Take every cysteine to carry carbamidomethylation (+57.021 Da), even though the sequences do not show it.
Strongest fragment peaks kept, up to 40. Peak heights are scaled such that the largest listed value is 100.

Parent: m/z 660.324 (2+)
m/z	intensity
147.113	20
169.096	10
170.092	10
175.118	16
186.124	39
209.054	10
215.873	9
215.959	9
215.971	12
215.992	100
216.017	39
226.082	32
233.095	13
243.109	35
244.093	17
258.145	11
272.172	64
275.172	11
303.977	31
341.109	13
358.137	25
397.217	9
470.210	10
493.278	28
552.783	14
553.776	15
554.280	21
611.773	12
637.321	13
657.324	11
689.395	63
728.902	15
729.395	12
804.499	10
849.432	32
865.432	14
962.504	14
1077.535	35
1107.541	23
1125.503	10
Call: NQDLCPVAFQK (almost certain)
Mods: only the fixed ones
Share of listed intensity explained: 36%
Backbone bonds with an ion: 7 of 10
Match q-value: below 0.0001
Protein match: Plexin-C1 (PLXNC1, A0A3Q1LTZ7)
Location: 633-643
Organism: Bos taurus
Precursor neutral mass: 1318.633 Da
Identified fragments: y1 147.113, b2-NH3 226.082, b2 243.109, y2-NH3 258.145, y2 275.172, b3-NH3 341.109, b3 358.137, y4 493.278, y6 689.395, y7 849.432, y8 962.504, y9 1077.535

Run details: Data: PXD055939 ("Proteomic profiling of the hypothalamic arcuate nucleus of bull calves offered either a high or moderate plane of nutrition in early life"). Sample species: Bos taurus. Conditions of this sample: material: hypothalamic arcuate nucleus. Enzyme used for proteolysis: trypsin. Measured on Q Exactive HF (HCD).